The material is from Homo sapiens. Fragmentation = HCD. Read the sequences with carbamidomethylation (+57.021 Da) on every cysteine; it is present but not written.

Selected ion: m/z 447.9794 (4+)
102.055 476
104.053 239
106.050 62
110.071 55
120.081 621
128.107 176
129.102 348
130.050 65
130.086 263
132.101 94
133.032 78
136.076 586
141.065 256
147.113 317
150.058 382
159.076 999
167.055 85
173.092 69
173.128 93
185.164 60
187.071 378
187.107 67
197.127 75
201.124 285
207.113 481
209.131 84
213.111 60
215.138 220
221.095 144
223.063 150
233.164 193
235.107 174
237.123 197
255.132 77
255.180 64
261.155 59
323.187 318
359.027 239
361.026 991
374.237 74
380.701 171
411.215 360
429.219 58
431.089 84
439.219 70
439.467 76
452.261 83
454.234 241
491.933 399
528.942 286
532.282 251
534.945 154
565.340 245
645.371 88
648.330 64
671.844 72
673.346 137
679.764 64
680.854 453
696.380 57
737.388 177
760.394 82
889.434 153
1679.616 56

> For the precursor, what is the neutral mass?
1787.888 Da, the result of (m/z minus 1.00728) times 4.

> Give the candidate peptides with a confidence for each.
DAEIARLMEDLDRNK, 99%

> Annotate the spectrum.
102.06 -> imm. E; 104.05 -> imm. M; 129.10 -> y1-18; 130.09 -> y1-17; 147.11 -> y1; 159.08 -> a2; 187.07 -> b2; 209.13 -> y3^2+; 261.16 -> y2; 323.19 -> y5^2+; 380.70 -> y6^2+; 454.23 -> y11^3+; 491.93 -> y12^3+; 532.28 -> y4; 534.95 -> y13^3+; 645.37 -> y5; 671.84 -> y11-18^2+; 680.85 -> y11^2+; 737.39 -> y12^2+; 760.39 -> y6; 889.43 -> y7

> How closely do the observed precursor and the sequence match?
The deviation from the calculated m/z of 447.9782 is +2.7 ppm.

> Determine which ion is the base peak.
You are looking at a2 at m/z 159.076, which corresponds to the first 2 residues (DA), charge 1+, minus CO.

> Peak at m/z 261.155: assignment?
The m/z 261.155 peak is y2, meaning the last 2 residues (NK), charge 1+.

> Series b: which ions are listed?
b2.